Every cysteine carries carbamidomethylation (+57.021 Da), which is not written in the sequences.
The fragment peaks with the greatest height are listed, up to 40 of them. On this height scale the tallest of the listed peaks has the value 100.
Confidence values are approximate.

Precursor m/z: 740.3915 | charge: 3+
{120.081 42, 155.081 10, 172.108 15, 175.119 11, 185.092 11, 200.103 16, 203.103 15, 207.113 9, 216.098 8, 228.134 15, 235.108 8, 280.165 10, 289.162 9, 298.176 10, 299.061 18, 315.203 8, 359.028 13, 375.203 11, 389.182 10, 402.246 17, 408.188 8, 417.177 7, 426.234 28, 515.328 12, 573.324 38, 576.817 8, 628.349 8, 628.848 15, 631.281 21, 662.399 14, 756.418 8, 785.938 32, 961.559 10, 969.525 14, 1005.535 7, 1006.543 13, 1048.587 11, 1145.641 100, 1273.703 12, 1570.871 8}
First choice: QASFSQPSLQPSGK[GG]FILNR [0.99]
PTMs: a diglycine remnant of ubiquitin on K14 | Monoisotopic mass: 2218.1495 Da | Cleavages seen: 11 of 18 | From protein: Endoplasmic reticulum protein EP58, contains filamin rod domain and KDEL motif (A0A0F7SLZ7) | Position in protein: 30-48 | Organism: Phaffia rhodozyma | Measured neutral mass: 2218.153 Da | Stretches of unproven order: Q1-A2, S3-Q6, P7-L9, G13-K14
Fragment annotation:
120.081	F immonium
172.108	a2
175.119	y1
185.092	int(PS)
200.103	b2
207.113	int(SF-28)
216.098	int(SQ)
228.134	int(LN)
235.108	int(SF)
280.165	int(PSL-18)
289.162	y2
298.176	int(PSL)
402.246	y3
417.177	b4-17
426.234	int(QPSL)
515.328	y4
573.324	y9^2
628.349	y10-18^2
631.281	b6-18
662.399	y5
785.938	y13^2
961.559	y7
1048.587	y8
1145.641	y9
1273.703	y10
1570.871	y13

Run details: Species: Phaffia rhodozyma. Conditions of this sample: strain: CBS 6938; genotype: wild type; material: cells; time: 12 h culture; extract: K-ε-GG ubiquitin remnant peptide enrichment. Enzyme: trypsin. The instrument in this experiment was Q Exactive HF-X; ions were fragmented by HCD.